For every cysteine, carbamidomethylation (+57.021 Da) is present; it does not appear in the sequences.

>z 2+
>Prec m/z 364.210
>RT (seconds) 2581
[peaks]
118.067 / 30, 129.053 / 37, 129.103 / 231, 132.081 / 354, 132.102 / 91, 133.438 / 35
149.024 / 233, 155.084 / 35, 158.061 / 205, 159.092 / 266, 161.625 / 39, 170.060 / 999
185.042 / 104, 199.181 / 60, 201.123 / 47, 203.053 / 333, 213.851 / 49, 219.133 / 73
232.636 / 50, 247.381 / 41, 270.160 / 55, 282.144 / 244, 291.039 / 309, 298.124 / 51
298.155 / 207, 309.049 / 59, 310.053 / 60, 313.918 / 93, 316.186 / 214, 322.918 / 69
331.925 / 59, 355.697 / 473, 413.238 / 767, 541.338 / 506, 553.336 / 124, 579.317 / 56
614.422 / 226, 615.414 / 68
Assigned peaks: 413.238 [y4], 541.338 [y5], 355.697 [precursor-NH3++], 159.092 [imm W], 282.144 [internal PPS], 316.186 [y3], 298.155 [b2-NH3], 132.102 [y1], 219.133 [y2], 201.123 [y2-H2O]
Top hit: WKPPSL
ID confidence: 99%
Modifications: none | Calculated mass: 726.4065 Da | Matched intensity: 42% | Bond coverage: 5 of 5 | Protein match: mRNA-capping enzyme (RNGTT, O60942) | Protein's organism: Homo sapiens | Order not fixed by the main ion series: none

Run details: The sample derives from Homo sapiens. Fragmentation was done with HCD.